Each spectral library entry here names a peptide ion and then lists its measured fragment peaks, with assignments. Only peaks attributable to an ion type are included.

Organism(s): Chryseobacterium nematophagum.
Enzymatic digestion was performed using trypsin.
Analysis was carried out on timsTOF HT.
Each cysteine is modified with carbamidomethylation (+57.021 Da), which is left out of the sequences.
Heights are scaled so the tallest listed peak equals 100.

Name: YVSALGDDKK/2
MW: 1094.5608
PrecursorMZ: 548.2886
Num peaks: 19
235.145 5 a2+
244.129 2 int. DK
263.141 1 b2+
275.206 4 y2+
286.139 2 int. LGD
332.157 2 b3-H2O+
350.172 2 b3+
390.235 4 y3+
403.196 1 b4-H2O+
466.757 1 y9++
505.260 3 y4+
562.284 15 y5+
657.358 2 y6-H2O+
675.368 11 y6+
746.407 14 y7+
815.430 7 y8-H2O+
833.438 100 y8+
932.500 9 y9+
1095.566 4 p+
Confidence: 99%

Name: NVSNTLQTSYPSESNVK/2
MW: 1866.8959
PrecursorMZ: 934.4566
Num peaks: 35
301.151 4 b3+
415.198 3 b4+
447.256 10 y4+
498.232 11 b5-H2O+
499.211 4 b5-NH3+
516.244 14 b5+
576.296 6 y5+
601.328 3 a6+
611.284 7 y11-H2O++
611.315 10 b6-H2O+
612.301 8 b6-NH3+
629.318 13 b6+
663.333 4 y6+
740.353 4 b7-NH3+
743.365 3 y7-NH3+
757.381 12 b7+
760.384 100 y7+
818.899 6 y15-H2O++
827.898 10 y15++
840.416 8 b8-H2O+
858.431 7 b8+
923.449 16 y8+
925.451 28 p-H2O++
945.462 7 b9+
1010.481 30 y9+
1090.511 7 b10-H2O+
1093.526 4 y10-H2O+
1108.513 7 b10+
1111.529 28 y10+
1221.560 9 y11-H2O+
1239.594 23 y11+
1352.674 12 y12+
1453.712 3 y13+
1636.757 15 y15-H2O+
1753.876 4 y16+
Confidence: 99%

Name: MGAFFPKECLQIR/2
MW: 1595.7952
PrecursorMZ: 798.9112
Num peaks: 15
260.105 2 b3+
379.182 4 a4+
407.175 2 b4+
423.203 1 int. GAFF
526.249 3 a5+
554.242 2 b5+
689.377 2 y5+
818.421 2 y6+
946.514 3 y7+
1043.568 30 y8+
1190.633 3 y9+
1337.704 3 y10+
1408.745 2 y11+
1465.764 4 y12+
1596.806 100 p+
Confidence: 99%